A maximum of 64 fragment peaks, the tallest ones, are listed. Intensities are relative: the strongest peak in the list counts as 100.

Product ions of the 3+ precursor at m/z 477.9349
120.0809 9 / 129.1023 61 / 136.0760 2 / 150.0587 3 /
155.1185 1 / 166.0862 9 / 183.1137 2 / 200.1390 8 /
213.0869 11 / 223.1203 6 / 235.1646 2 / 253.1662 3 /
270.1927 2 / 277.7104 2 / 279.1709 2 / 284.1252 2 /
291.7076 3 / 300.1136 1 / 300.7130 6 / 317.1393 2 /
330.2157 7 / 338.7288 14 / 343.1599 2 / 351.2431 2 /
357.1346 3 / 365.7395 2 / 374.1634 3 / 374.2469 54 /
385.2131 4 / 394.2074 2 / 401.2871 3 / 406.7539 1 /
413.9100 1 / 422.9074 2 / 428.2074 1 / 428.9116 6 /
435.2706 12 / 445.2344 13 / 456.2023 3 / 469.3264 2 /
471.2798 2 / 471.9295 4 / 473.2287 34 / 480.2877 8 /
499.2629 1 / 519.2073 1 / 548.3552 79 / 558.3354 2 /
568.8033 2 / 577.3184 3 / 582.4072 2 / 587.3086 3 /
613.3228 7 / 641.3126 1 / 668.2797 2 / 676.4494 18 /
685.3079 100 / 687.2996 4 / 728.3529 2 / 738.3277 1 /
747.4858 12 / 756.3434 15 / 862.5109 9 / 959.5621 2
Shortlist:
- C[+57.0215]RGVPDAKIRIF (prob. 99%)
Calculated monoisotopic mass: 1430.7816 Da | Mass error: +0.9 ppm | Intensity explained: 77% | Cleavages seen: 10 of 11 | Observed mass: 1430.783 Da | Residues the ladder does not order: C1-R2
Fragment assignments: 120.0809 = imm. F | 166.0862 = y1 | 200.1390 = int. AK | 213.0869 = int. PD | 270.1927 = int. IR | 279.1709 = y2 | 284.1252 = int. PDA | 300.1136 = b2-NH3 | 317.1393 = b2 | 330.2157 = y5-NH3++ | 338.7288 = y5++ | 343.1599 = b6++ | 357.1346 = b3-NH3 | 374.1634 = b3 | 374.2469 = y6++ | 435.2706 = y3 | 445.2344 = a4 | 456.2023 = b4-NH3 | 469.3264 = int. AKIR | 471.2798 = y8-H2O++ | 471.9295 = p-H2O+++ | 473.2287 = b4 | 480.2877 = y8++ | 499.2629 = b9++ | 548.3552 = y4 | 558.3354 = y10++ | 568.8033 = b10-NH3++ | 577.3184 = b10++ | 668.2797 = b6-NH3 | 676.4494 = y5 | 685.3079 = b6 | 728.3529 = a7 | 738.3277 = b7-H2O | 747.4858 = y6 | 756.3434 = b7 | 862.5109 = y7 | 959.5621 = y8

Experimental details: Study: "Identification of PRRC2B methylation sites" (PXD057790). Sample origin: Homo sapiens. Recorded for this sample: strain: HEK 293T; extract: chymotrypsin digest. The protease used was chymotrypsin. Precursors were fragmented using HCD; instrument: Q Exactive.